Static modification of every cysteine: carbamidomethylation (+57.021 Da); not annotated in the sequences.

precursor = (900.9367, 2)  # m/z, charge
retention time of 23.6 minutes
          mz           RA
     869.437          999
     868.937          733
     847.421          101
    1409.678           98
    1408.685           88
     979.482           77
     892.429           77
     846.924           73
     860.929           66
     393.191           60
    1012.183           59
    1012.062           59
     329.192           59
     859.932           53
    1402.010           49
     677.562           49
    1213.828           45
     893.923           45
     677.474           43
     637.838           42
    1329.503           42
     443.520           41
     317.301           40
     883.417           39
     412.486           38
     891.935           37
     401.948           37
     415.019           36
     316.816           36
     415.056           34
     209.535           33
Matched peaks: [(329.192, "y3-CH4SO"), (393.191, "y3"), (868.937, "p-CH4SO^2"), (869.437, "p-CH4SO^2 M+1"), (891.935, "p-H2O^2"), (892.429, "p-NH3^2"), (979.482, "b10"), (1408.685, "b14"), (1409.678, "b14 M+1")]
Leading candidate: TLGVHGEVADRTGDM[+15.9949]AR (confidence 60%); else something else (confidence 40%)

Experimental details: The sample under study is from Thermochaetoides thermophila. Sample details: material: purified mitochondrial complex I. Digestion was done with trypsin. Fragmentation by HCD; spectra measured on Orbitrap Fusion Lumos.